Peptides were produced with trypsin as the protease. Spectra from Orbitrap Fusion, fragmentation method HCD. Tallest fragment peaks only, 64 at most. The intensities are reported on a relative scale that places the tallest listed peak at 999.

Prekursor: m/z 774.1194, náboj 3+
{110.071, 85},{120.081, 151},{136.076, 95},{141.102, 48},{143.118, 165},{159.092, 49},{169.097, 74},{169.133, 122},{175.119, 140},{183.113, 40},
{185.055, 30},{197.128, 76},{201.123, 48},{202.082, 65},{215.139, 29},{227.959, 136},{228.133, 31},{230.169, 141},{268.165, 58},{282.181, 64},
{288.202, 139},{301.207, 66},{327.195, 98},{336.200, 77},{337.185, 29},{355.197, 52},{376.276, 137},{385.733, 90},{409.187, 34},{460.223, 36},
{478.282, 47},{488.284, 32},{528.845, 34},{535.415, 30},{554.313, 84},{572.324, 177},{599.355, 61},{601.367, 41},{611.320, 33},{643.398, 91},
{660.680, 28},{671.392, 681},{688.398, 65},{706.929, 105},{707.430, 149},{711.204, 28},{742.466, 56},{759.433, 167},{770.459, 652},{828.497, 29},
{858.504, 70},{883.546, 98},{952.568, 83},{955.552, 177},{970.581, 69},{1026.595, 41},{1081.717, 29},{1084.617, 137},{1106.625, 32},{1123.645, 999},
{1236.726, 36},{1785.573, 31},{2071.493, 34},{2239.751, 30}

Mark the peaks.
175.119: y1
288.202: y2
488.284: y4
601.367: y5
688.398: y6
759.433: y7
858.504: y8
955.552: y9
478.282: y9++
1026.595: y10
1123.645: y11
1236.726: y12
301.207: b1
572.324: b4
671.392: b5
770.459: b6
883.546: b7
970.581: b8
1084.617: b9
1106.625: y11-NH3
554.313: b4-H2O
952.568: b8-H2O
643.398: a5
742.466: a6
141.102: internal-PA-CO
169.097: internal-PA
169.133: internal-PV-CO
183.113: internal-IS-H2O
197.128: internal-PV
201.123: internal-IS
202.082: internal-SN
228.133: internal-NI
268.165: internal-APV
282.181: internal-IPA
355.197: internal-PVAS
230.169: cleaved tag

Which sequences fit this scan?
(+229.16)-APSSVVISNIPAPVASLAELR [99%]

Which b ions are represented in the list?
b1, b4, b5, b6, b7, b8 and b9.

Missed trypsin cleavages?
None were missed.

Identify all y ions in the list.
y1, y2, y4, y5, y6, y7, y8, y9, y10, y11 and y12.